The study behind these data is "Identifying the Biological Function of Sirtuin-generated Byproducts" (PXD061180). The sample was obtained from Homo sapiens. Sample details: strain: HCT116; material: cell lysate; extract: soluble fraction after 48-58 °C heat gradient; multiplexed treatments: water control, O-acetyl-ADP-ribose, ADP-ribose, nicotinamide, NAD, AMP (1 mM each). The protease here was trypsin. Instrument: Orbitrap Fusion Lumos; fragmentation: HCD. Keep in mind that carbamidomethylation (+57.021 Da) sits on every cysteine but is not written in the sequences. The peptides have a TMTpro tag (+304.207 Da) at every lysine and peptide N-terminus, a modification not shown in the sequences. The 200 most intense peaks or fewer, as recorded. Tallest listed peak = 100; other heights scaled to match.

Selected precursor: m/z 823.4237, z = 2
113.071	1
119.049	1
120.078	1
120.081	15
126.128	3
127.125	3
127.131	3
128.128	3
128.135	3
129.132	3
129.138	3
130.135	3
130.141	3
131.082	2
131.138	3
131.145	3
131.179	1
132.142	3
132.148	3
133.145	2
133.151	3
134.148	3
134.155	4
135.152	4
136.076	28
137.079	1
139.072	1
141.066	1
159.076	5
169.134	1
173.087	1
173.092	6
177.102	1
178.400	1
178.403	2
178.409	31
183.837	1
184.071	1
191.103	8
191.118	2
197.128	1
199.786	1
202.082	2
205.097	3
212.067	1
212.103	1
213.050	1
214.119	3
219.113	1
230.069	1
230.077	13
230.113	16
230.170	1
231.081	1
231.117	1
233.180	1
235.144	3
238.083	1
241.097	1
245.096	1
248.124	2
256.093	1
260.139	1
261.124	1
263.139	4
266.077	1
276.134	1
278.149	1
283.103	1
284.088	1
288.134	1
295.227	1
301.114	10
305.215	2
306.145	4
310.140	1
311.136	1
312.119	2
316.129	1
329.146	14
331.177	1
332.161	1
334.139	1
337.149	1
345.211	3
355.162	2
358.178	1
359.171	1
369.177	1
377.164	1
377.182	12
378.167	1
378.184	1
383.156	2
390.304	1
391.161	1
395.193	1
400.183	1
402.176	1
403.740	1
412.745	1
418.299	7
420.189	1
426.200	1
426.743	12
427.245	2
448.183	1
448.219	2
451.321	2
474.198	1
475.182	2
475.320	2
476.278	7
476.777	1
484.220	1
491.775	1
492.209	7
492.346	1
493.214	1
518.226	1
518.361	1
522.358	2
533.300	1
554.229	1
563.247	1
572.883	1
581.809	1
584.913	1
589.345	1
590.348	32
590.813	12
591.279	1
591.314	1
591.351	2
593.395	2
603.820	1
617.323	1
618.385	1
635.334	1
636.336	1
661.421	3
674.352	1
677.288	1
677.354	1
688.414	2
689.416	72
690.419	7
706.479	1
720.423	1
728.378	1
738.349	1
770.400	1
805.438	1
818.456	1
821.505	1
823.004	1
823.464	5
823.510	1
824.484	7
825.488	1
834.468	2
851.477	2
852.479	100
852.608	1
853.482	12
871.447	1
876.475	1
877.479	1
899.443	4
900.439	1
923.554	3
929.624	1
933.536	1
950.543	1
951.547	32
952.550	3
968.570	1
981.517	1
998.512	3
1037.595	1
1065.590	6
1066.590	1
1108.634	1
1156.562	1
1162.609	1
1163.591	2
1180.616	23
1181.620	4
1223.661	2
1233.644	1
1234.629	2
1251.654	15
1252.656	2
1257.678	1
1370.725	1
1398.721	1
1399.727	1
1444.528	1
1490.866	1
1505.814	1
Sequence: LGDVYVNDAFGTA
How sure: near certain
Modified residues: only the fixed ones | Elemental formula: C68[13C]7H113N15[15N]2O24 | Theoretical neutral mass: 1644.8320 Da | Precursor mass error: +0.5 ppm | Intensity explained: 78% | Bond coverage: 11 of 12 | Cleavage: one end was not made by the enzyme | Order taken from the database: T12-A13
Assignments: 191.103 is y2 | 248.124 is y3 | 395.193 is y4 | 418.299 is b1 | 475.320 is b2 | 590.348 is b3 | 689.416 is b4 | 852.479 is b5 | 951.547 is b6 | 1065.590 is b7 | 1180.616 is b8 | 1251.654 is b9 | 1398.721 is b10 | 173.092 is y2-H2O | 230.113 is y3-H2O | 377.182 is y4-H2O | 448.219 is y5-H2O | 563.247 is y6-H2O | 677.288 is y7-H2O | 834.468 is b5-H2O | 933.536 is b6-H2O | 1162.609 is b8-H2O | 1163.591 is b8-NH3 | 1233.644 is b9-H2O | 1234.629 is b9-NH3 | 390.304 is a1 | 661.421 is a4 | 824.484 is a5 | 923.554 is a6 | 1037.595 is a7 | 1223.661 is a9 | 1370.725 is a10 | 131.082 is internal GT-CO | 141.066 is internal GT-H2O | 159.076 is internal GT | 177.102 is internal FG-CO | 191.118 is internal AF-CO | 202.082 is internal ND-CO | 205.097 is internal FG | 214.119 is internal VN | 219.113 is internal AF | 230.077 is internal ND | 235.144 is internal VY-CO | 263.139 is internal VY | 276.134 is internal AFG | 288.134 is internal FGT-H2O | 301.114 is internal NDA | 306.145 is internal FGT | 329.146 is internal VND | 334.139 is internal DAF | 378.167 is internal DVY | 391.161 is internal DAFG | 400.183 is internal VNDA | 448.183 is internal NDAF | 492.209 is internal YVND | 120.081 is imm. F | 136.076 is imm. Y | 305.215 is intact tag | 126.128 is tag reporter | 127.125 is tag reporter | 127.131 is tag reporter | 128.128 is tag reporter | 128.135 is tag reporter | 129.132 is tag reporter | 129.138 is tag reporter | 130.135 is tag reporter | 130.141 is tag reporter | 131.138 is tag reporter | 131.145 is tag reporter | 132.142 is tag reporter | 132.148 is tag reporter | 133.145 is tag reporter | 133.151 is tag reporter | 134.148 is tag reporter | 134.155 is tag reporter | 135.152 is tag reporter | 137.079 is imm. Y+i | 231.081 is internal ND+i | 231.117 is y3-H2O+i | 378.184 is y4-H2O+i | 493.214 is internal YVND+i | 690.419 is b4+i | 825.488 is a5+i | 853.482 is b5+i | 952.550 is b6+i | 1066.590 is b7+i | 1181.620 is b8+i | 1252.656 is b9+i | 1399.727 is b10+i